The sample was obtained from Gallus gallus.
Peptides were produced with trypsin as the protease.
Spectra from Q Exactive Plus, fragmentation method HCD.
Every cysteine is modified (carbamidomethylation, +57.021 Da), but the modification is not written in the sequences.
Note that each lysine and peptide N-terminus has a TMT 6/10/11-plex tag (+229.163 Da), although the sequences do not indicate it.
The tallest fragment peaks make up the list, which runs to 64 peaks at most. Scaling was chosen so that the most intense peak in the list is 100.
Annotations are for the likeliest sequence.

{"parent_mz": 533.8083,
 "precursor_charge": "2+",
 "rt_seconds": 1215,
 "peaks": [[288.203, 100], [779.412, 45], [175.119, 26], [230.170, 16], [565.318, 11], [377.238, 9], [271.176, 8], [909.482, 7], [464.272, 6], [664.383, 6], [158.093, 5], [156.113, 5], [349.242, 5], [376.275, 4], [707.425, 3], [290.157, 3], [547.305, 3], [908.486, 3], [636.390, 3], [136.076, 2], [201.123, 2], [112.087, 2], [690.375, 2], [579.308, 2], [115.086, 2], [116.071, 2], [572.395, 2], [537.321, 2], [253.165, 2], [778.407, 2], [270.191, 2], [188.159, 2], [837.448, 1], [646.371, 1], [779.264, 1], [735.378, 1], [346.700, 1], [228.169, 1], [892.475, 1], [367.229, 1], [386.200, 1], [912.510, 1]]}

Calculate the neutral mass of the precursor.
Applying (m/z − 1.00728) × 2 yields 1065.602 Da.

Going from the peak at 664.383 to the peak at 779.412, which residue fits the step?
The residue mass of aspartate (D) is 115.027, which matches the gap of 115.029.

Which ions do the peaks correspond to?
175.119 y1 +R, 288.203 y2 +I, 690.375 y6, 377.238 b1 +F, 464.272 b2 +S, 565.318 b3 +T, 664.383 b4 +V, 779.412 b5 +D, 158.093 y1-NH3, 270.191 y2-H2O, 271.176 y2-NH3, 386.200 y3-NH3, 547.305 b3-H2O, 646.371 b4-H2O, 349.242 a1, 537.321 a3, 636.390 a4, 201.123 int. TV, 112.087 Imm-R-NH3, 230.170 whole tag

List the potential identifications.
1. FSTVDIR (very high)

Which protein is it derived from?
Ribosome quality control complex subunit NEMF (NEMF, A0A8V0Z307), residues 5 to 11; the same sequence is also encoded elsewhere (other genes: 1).

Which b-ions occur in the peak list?
b1, b2, b3, b4 and b5.

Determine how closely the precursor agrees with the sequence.
The m/z calculates to 533.8084, so the error is -0.1 ppm.

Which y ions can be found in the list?
y1, y2 and y6.